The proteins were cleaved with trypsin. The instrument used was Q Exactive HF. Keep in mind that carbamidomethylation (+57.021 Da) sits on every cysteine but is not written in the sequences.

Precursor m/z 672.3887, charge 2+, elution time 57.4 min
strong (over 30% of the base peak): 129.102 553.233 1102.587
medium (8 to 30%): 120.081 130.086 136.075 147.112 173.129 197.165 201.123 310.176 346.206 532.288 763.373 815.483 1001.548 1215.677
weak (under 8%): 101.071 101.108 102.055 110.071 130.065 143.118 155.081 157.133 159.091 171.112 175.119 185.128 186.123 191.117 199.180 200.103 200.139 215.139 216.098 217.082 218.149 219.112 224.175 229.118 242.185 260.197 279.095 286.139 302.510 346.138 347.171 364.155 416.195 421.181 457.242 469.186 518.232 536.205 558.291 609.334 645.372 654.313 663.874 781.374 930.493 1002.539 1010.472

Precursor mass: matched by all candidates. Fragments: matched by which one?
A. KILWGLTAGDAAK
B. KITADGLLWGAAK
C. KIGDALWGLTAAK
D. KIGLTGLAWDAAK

B, that is, KITADGLLWGAAK. Count the b and y ions that match: 5 for A, 11 for B, 5 for C and 5 for D.

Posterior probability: 99%
Fragment annotation: {"a1": 101.11, "y1-H2O": 129.10, "y1-NH3": 130.09, "y1": 147.11, "immonium W": 159.09, "internal GAA": 200.10, "y2-H2O": 200.14, "y2-NH3": 201.12, "y2": 218.15, "b2-H2O": 224.18, "b2": 242.19, "internal DGL": 286.14, "y4": 346.21, "y9-NH3 2+": 457.24, "y5": 532.29, "y6": 645.37, "precursor-NH3 2+": 663.87, "y8": 815.48, "y9": 930.49, "y10": 1001.55, "y11": 1102.59, "y12": 1215.68}